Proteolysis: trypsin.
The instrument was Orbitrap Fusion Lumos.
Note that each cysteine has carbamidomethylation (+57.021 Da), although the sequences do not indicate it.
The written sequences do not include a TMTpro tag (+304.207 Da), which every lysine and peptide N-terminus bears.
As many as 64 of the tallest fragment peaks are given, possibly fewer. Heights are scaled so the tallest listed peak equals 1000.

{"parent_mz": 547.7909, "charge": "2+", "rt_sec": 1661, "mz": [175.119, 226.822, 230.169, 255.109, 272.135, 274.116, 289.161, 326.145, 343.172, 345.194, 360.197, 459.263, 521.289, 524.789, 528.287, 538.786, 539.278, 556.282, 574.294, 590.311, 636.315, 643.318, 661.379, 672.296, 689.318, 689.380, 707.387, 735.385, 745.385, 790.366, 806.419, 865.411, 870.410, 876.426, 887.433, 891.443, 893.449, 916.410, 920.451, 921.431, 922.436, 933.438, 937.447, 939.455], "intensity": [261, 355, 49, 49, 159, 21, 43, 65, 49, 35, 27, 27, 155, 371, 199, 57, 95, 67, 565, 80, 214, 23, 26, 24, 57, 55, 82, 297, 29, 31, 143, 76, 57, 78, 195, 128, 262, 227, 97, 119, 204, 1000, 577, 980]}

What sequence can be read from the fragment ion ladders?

The 2+ precursor ion, m/z 547.7909, has neutral mass 1093.567 Da.

y series, read from the C-terminus, beginning at water plus a proton (19.018):
y1 175.119: +156.101 = R
y2 289.161: +114.042 = N
y3 360.197: +71.036 = A
y4 459.263: +99.066 = V
y5 574.294: +115.031 = possibly D
y6 689.318: +115.024 = D
Taking the last y ion from MH+ leaves 405.26 = T with the terminal +304.21

For the b series, read from the N-terminus and start from a proton (1.007):
b2 521.289: +520.282 = a gap that may be D + T, or E + S, after taking off the terminal +304.21 (this step gives no order)
b3 636.315: +115.026 = possibly D
b4 735.385: +99.070 = V
b5 806.419: +71.034 = A
b6 920.451: +114.032 = N
Beyond the last b ion, up to the whole peptide (MH+, less water): 156.11 = R

These steps get as far as TD(115.026 Da)VANR, leaving the gaps open.

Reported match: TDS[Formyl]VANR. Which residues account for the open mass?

115.026 = S[Formyl] (calculated 115.027)
Whole peptide: calculated 1093.569 Da, measured 1093.567.

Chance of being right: 0.90
What each peak is: 175.119: y1 | 272.135: y2-NH3 | 289.161: y2 | 343.172: y3-NH3 | 360.197: y3 | 459.263: y4 | 521.289: b2 | 538.786: precursor-H2O²⁺ | 539.278: precursor-NH3²⁺ | 556.282: y5-H2O | 574.294: y5 | 636.315: b3 | 672.296: y6-NH3 | 689.318: y6 | 707.387: a4 | 735.385: b4 | 806.419: b5 | 920.451: b6